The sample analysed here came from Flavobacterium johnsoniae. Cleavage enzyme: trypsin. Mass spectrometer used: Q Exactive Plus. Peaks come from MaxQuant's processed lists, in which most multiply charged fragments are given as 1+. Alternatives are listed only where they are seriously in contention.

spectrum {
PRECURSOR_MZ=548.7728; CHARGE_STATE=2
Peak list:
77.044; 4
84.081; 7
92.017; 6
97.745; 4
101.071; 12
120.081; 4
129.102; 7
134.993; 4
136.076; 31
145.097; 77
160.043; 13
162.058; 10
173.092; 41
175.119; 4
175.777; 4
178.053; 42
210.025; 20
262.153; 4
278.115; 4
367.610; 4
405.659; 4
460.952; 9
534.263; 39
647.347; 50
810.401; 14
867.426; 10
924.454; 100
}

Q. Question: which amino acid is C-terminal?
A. R = arginine.

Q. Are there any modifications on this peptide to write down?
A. No, there is none to report.

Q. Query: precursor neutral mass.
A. 1095.531 Da [(m/z − 1.00728) × 2].

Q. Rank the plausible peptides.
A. TAGGYISNASR
Confidence: 99%
Other candidates: none

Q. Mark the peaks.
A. y9 at 924.45; a2 at 145.10; y6 at 647.35; b2 at 173.09; y5 at 534.26; immonium Y at 136.08; y7 at 810.40; y8 at 867.43; y2 at 262.15; int. GGY at 278.12; y1 at 175.12

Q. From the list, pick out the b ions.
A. b2.

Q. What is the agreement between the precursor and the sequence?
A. The theoretical value, m/z 548.7727, yields a relative error of +0.1 ppm.

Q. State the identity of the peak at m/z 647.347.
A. It is y6 at m/z 647.347: the last 6 residues (ISNASR), charge 1+.

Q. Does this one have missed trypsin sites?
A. None were missed.